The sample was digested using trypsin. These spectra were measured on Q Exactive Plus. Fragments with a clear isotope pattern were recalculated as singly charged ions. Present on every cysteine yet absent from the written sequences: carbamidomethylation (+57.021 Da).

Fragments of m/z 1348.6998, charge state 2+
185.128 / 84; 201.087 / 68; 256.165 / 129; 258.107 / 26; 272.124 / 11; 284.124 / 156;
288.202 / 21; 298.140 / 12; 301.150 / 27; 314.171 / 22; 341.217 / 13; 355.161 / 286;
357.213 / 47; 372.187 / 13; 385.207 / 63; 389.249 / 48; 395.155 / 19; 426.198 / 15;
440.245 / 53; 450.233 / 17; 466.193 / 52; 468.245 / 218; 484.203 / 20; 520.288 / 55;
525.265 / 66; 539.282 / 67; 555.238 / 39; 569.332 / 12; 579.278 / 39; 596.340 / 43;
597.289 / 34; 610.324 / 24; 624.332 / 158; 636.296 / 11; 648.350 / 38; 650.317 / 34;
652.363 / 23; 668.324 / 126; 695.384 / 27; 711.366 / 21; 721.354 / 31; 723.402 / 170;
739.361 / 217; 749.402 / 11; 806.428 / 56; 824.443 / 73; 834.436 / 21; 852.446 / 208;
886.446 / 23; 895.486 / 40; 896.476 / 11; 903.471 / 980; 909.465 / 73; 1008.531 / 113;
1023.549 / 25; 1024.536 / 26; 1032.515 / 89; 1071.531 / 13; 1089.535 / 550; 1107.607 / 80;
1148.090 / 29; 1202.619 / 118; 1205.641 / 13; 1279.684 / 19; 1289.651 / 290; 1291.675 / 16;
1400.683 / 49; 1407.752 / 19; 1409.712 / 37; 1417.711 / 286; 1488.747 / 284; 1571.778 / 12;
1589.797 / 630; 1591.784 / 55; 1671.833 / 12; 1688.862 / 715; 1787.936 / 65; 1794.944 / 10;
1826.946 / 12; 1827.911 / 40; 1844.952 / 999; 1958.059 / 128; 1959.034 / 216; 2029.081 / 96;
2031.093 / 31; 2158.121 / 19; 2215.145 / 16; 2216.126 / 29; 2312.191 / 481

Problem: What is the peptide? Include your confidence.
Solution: ALAEPGEAIGVVTAQSIGEPGTQMTLR
Posterior probability: 99%
Also possible: none in contention

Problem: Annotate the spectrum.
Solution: 185.13 -> b2 | 201.09 -> internal AE | 256.17 -> b3 | 258.11 -> internal GEA | 284.12 -> internal EPG | 288.20 -> y2 | 298.14 -> internal AEP | 301.15 -> internal TAQ | 314.17 -> internal LAE | 341.22 -> internal AIGV | 355.16 -> internal AEPG | 357.21 -> a4 | 385.21 -> b4 | 389.25 -> y3 | 468.25 -> internal PGEAI | 520.29 -> y4 | 525.27 -> internal PGEAIG | 539.28 -> b6 | 648.35 -> y5 | 650.32 -> b7-H2O | 668.32 -> b7 | 711.37 -> a8 | 721.35 -> b8-H2O | 739.36 -> b8 | 749.40 -> y6 | 834.44 -> b9-H2O | 852.45 -> b9 | 886.45 -> y8-NH3 | 903.47 -> y8 | 909.47 -> b10 | 1008.53 -> b11 | 1032.52 -> y9 | 1071.53 -> y10-H2O | 1089.54 -> y10 | 1107.61 -> b12 | 1148.09 -> y23-NH3 2+ | 1202.62 -> y11 | 1279.68 -> b14 | 1289.65 -> y12 | 1400.68 -> y13-NH3 | 1407.75 -> b15 | 1417.71 -> y13 | 1488.75 -> y14 | 1571.78 -> y15-H2O | 1589.80 -> y15 | 1671.83 -> y16-NH3 | 1688.86 -> y16 | 1787.94 -> y17 | 1826.95 -> y18-H2O | 1827.91 -> y18-NH3 | 1844.95 -> y18 | 2029.08 -> y20 | 2158.12 -> y21 | 2215.15 -> y22 | 2312.19 -> y23